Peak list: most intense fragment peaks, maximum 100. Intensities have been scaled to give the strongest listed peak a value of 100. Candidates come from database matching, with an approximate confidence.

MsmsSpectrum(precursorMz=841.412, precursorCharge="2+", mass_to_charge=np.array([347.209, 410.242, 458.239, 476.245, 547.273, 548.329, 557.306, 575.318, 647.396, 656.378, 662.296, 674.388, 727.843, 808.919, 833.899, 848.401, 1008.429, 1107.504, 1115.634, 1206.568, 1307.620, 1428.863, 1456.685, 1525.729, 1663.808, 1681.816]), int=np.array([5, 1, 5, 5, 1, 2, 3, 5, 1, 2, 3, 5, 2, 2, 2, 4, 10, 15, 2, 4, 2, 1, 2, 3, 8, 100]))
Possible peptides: {"VGAFTVVC(cam)K(cm)DAEEAK": "leaning"}
Annotation: b5-H2O 458.239, b5 476.245, y5 547.273, b6-H2O 557.306, b6 575.318, b7-H2O 656.378, y6 662.296, b7 674.388, y12++ 727.843, y7 848.401, y8 1008.429, y9 1107.504, b11 1206.568, y11 1307.620, y13 1525.729, p 1681.816

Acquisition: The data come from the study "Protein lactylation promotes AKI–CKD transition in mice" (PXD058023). The sample comes from Mus musculus. Sample conditions: material: kidney. The protease used was trypsin. Data acquired on timsTOF Pro. Fragments with a clear isotope pattern were recalculated as singly charged ions.